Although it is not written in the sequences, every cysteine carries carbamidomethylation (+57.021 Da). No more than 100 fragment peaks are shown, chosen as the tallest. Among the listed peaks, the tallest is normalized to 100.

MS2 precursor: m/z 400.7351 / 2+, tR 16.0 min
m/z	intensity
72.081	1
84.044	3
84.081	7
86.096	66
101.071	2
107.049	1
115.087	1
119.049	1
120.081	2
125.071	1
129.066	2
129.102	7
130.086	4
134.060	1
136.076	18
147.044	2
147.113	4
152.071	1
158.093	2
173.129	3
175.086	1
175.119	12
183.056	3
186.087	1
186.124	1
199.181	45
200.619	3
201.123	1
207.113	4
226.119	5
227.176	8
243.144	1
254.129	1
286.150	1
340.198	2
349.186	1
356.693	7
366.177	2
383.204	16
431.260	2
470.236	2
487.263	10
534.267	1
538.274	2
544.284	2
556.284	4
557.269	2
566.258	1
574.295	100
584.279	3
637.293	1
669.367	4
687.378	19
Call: LLSSPQR (0.99)
Modified residues: none | Theoretical neutral mass: 799.4552 Da | Species: Pisum sativum
Fragment annotation:
84.044,Imm-Q-NH3
86.096,Imm-L/I
101.071,Imm-Q
158.093,y1-NH3
173.129,internal-LS-CO
175.119,y1
199.181,a2
201.123,internal-LS
226.119,internal-PQ
227.176,b2
286.150,y2-NH3
383.204,y3-NH3
470.236,y4-NH3
487.263,y4
556.284,y5-H2O
557.269,y5-NH3
574.295,y5
669.367,y6-H2O
687.378,y6

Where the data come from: Organism: Lathyrus oleraceus. The sample: material: chloroplast membrane fraction; extract: sucrose gradient membrane fraction, in-gel tryptic digest. The digest was prepared with trypsin. Analysis was carried out on Orbitrap Eclipse.